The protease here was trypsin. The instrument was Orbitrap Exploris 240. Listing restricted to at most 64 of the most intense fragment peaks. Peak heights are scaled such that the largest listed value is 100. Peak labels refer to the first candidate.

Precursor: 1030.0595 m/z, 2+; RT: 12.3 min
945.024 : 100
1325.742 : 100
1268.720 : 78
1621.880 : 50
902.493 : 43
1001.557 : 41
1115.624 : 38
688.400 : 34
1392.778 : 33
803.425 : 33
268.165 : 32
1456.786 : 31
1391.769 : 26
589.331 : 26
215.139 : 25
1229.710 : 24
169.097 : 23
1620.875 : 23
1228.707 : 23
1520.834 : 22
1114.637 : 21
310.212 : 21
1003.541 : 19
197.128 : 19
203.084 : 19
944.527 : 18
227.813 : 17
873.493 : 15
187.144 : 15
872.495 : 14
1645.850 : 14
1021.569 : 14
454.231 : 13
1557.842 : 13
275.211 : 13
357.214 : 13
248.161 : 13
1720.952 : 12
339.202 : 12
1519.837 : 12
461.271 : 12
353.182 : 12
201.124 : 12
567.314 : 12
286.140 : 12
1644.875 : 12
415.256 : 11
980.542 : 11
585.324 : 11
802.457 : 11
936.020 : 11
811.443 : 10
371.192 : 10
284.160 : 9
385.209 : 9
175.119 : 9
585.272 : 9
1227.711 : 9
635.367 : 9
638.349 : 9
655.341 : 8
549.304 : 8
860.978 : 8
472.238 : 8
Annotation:
187.144,a2
197.128,b2-H2O
201.124,internal LS
215.139,b2
248.161,y2
268.165,internal PGL
310.212,b3-H2O
415.256,b4
461.271,y4
585.324,b6-H2O
589.331,y5
688.400,y6
803.425,y7
902.493,y8
1001.557,y9
1114.637,y10
1268.720,y12
1325.742,y13
1456.786,y14
1557.842,y15
1644.875,y16
Top hit: ITLSSTMGPGLVVDVQNVTK, 0.99
Chemical formula: C89H155N23O30S
Precursor error: +0.7 ppm
Share of listed intensity explained: 44%
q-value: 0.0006